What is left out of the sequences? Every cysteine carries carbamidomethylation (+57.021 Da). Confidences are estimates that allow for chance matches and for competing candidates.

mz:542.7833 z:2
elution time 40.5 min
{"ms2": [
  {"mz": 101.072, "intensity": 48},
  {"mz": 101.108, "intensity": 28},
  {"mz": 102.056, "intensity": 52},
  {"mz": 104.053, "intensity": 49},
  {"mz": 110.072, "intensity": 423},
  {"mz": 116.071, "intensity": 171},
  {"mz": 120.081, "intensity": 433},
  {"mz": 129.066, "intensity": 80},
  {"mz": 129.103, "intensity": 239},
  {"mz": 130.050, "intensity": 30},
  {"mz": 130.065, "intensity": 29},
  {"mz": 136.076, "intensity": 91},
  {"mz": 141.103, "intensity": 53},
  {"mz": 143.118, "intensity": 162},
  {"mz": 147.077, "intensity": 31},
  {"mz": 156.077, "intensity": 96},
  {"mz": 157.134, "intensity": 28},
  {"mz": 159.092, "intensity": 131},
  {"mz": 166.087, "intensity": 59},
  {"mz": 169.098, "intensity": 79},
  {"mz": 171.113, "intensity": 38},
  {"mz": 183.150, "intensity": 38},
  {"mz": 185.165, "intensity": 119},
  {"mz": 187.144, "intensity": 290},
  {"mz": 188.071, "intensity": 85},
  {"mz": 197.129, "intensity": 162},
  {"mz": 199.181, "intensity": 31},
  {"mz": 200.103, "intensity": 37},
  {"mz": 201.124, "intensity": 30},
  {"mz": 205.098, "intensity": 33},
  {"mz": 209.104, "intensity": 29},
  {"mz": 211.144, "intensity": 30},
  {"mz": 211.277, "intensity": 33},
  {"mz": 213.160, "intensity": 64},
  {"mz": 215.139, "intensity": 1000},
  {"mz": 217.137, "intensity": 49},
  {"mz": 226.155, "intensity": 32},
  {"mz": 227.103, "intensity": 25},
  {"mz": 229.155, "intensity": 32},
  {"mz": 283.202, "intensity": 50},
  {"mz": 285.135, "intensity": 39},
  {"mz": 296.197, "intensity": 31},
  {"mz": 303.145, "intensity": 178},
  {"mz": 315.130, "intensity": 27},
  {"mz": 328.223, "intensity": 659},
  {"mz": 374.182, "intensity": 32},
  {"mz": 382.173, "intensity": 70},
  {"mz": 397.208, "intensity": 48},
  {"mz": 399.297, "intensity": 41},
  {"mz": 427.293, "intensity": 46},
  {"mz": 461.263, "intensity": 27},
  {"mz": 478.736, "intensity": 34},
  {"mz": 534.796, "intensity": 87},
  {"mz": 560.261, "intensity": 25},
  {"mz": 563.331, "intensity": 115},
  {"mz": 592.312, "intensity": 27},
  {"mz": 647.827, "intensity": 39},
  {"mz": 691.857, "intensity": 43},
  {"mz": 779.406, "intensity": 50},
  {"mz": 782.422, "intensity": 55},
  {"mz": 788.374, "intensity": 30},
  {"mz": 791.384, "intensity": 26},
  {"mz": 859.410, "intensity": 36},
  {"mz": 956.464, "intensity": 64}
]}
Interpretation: KPAIDWAHF
Match probability: 0.98
PTMs: none; Molecular formula: C53H73N13O12; Calculated mass: 1083.5502 Da; Intensity explained: 29%; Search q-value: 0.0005; Specificity: one end was not made by the enzyme
Fragment matches: a1 (101.11), imm. H (110.07), imm. F (120.08), imm. W (159.09), y1 (166.09), b4-NH3++ (197.13), b2 (226.16), y2-H2O (285.14), y2 (303.15), y3 (374.18), internal-PAID (397.21), y8++ (478.74), y4 (560.26), b7 (782.42), y6 (788.37), y7 (859.41), y8 (956.46)

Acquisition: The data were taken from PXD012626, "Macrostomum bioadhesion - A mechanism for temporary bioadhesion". Sampled organism(s): Macrostomum lignano. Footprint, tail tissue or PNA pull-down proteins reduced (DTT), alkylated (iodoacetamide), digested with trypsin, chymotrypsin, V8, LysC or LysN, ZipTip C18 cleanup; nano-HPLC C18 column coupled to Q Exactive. The sample was digested using Lys-N. Which instrument and fragmentation? Q Exactive and HCD.